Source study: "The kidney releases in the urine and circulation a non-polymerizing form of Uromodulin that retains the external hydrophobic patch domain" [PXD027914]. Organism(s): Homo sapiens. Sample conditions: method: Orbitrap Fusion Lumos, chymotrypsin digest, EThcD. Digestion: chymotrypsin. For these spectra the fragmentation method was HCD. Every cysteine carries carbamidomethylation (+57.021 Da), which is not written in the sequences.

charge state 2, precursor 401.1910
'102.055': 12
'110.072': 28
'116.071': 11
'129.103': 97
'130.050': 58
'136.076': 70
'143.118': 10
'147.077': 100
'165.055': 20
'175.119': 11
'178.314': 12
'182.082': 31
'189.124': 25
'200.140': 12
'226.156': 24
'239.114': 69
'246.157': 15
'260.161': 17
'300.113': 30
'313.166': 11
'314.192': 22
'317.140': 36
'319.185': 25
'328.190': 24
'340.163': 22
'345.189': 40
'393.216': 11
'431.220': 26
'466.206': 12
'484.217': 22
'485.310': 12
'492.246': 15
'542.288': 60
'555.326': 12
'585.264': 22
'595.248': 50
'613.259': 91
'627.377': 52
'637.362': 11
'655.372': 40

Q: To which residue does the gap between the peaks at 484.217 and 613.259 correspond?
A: Peak-to-peak difference 129.042; matches glutamate (E), residue mass 129.043.

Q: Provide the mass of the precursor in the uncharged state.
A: 800.367 Da, obtained as 2 × (m/z − 1.00728).

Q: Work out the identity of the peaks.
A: {"b6": 613.259, "b2": 239.114, "b6-H2O": 595.248, "H immonium": 110.072, "y2": 189.124, "b3": 340.163, "a6": 585.264, "b5": 484.217, "E immonium": 102.055, "b5-H2O": 466.206}

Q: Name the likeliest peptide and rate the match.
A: {"THTSGEIG": "98%"}

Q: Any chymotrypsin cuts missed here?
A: Missed sites: 0.

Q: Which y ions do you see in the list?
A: y2.

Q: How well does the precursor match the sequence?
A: The error is +1.2 ppm, given a calculated m/z of 401.1905.

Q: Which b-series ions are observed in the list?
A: b2, b3, b5 and b6.